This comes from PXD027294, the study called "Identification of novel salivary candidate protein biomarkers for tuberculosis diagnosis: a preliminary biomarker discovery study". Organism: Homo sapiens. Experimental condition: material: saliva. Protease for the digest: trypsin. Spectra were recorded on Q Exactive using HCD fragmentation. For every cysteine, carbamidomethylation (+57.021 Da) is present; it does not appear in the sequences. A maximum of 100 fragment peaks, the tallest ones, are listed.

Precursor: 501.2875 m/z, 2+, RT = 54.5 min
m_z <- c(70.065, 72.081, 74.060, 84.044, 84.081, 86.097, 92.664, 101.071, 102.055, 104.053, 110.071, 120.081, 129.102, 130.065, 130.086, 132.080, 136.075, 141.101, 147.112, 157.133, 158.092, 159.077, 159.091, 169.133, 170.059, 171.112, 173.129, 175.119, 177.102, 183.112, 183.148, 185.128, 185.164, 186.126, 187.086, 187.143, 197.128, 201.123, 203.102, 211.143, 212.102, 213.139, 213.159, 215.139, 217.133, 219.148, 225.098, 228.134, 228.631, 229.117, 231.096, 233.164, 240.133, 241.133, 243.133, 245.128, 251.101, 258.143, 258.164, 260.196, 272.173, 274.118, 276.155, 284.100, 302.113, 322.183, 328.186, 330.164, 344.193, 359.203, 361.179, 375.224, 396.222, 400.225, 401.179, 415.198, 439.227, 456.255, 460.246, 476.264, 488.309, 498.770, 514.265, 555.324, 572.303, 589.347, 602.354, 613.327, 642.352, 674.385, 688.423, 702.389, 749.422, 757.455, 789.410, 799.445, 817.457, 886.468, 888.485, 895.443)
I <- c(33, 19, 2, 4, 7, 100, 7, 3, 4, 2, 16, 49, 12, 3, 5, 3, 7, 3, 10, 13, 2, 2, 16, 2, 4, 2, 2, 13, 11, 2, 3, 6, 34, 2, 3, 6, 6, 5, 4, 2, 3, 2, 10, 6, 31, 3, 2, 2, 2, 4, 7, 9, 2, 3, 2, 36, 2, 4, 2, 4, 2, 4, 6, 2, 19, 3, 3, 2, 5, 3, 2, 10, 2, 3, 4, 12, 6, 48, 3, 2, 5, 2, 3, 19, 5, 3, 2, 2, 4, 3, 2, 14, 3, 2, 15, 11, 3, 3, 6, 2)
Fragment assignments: [(147.112, "y1"), (276.155, "y2"), (375.224, "y3"), (488.309, "y4"), (602.354, "y5"), (229.117, "b2"), (400.225, "b3"), (514.265, "b4"), (129.102, "y1-H2O"), (130.086, "y1-NH3"), (258.143, "y2-H2O"), (102.055, "a1"), (201.123, "a2"), (72.081, "imm(V)"), (84.044, "imm(E-H2O)"), (84.081, "imm(K-NH3)"), (86.097, "imm(L/I)")]
Proposed peptide: EVK(+43.01)NLVEK (0.70)